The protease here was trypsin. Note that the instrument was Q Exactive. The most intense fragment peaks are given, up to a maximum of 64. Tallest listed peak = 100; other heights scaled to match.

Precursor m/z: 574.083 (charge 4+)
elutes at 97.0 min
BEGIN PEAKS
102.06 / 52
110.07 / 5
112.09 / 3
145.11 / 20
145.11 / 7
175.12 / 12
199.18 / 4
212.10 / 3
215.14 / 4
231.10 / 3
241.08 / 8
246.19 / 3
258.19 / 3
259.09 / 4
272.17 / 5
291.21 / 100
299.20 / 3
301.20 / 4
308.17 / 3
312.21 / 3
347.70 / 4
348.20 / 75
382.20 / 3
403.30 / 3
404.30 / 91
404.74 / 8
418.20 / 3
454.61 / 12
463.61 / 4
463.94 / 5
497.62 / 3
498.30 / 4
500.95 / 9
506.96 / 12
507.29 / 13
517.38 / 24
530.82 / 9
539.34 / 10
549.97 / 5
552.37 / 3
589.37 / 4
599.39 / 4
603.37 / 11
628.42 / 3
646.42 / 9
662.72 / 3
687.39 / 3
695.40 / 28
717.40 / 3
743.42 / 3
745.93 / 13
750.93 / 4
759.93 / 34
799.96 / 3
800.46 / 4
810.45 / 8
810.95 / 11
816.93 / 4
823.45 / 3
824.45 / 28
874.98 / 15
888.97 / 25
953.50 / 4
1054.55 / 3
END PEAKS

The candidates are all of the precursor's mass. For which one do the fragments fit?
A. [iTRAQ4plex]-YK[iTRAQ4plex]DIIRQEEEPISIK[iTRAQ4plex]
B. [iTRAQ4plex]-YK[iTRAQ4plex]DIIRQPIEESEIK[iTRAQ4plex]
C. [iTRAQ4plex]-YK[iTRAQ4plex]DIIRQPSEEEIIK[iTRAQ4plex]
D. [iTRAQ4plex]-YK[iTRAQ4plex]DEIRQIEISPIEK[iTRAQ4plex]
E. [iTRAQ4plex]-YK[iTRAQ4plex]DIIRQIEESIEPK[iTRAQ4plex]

[iTRAQ4plex]-YK[iTRAQ4plex]DIIRQPSEEEIIK[iTRAQ4plex], labeled C.

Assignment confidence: 99%
Fragment ions:
102.06 → imm E
112.09 → imm R-NH3
145.11 → whole tag
231.10 → internal-EE-CO
241.08 → internal-EE-H2O
259.09 → internal-EE
291.21 → y1
308.17 → b1
348.20 → b3(2+)
404.30 → y2
404.74 → b4(2+)
463.94 → b9(3+)
506.96 → b10(3+)
507.29 → b10(3+) isotope
517.38 → y3
530.82 → b6-NH3(2+)
539.34 → b6(2+)
549.97 → b11(3+)
552.37 → a2
603.37 → b7(2+)
628.42 → y4-H2O
646.42 → y4
662.72 → y14(3+)
695.40 → b3
743.42 → y11(2+)
750.93 → b10-H2O(2+)
759.93 → b10(2+)
799.96 → y12(2+)
800.46 → y12(2+) isotope
824.45 → b11(2+)
888.97 → b12(2+)